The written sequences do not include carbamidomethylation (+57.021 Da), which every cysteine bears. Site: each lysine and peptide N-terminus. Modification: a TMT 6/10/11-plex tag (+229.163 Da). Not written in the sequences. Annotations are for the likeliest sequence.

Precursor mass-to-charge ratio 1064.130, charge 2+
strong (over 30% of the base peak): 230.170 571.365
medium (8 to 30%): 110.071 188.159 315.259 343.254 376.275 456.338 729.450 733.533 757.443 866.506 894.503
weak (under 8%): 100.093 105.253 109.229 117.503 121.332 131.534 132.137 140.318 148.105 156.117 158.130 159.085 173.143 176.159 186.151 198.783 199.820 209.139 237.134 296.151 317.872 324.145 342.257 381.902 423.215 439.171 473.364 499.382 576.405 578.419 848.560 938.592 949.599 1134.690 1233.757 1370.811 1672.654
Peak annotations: immonium H 110.071 | HV-CO internal 209.139 | whole tag 230.170 | HV internal 237.134 | WH-CO internal 296.151 | a(1) 315.259 | WH internal 324.145 | b(1) 343.254 | y(1) 376.275 | WHV internal 423.215 | DWH internal 439.171 | b(2) 456.338 | b(3) 571.365 | a(4) 729.450 | y(2) 733.533 | b(4) 757.443 | y(3) 848.560 | a(5) 866.506 | b(5) 894.503 | y(4) 949.599 | y(6) 1134.690 | y(7) 1233.757 | y(8) 1370.811
First choice: ILDWHVANTDKK
Confidence: 0.99
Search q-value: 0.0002; Stretches of unproven order: A7-N8

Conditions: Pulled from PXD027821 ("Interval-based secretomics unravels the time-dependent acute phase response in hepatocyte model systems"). The biological source of the sample is Homo sapiens. The study measures time-resolved protein secretion of the hepatocyte cell lines HepG2 and HepaRG after acute-phase stimulation with IL1b or IL6, using short serum-free collection windows over several days. It also tests ADAM and matrix metalloprotease inhibitors, such as TAPI-0, for their effect on cell surface shedding. Samples were multiplexed with TMT labels. Experimental condition: material: secretome (cell culture supernatant). The protein sample was treated with trypsin for digestion. Instrument for these spectra: Q Exactive.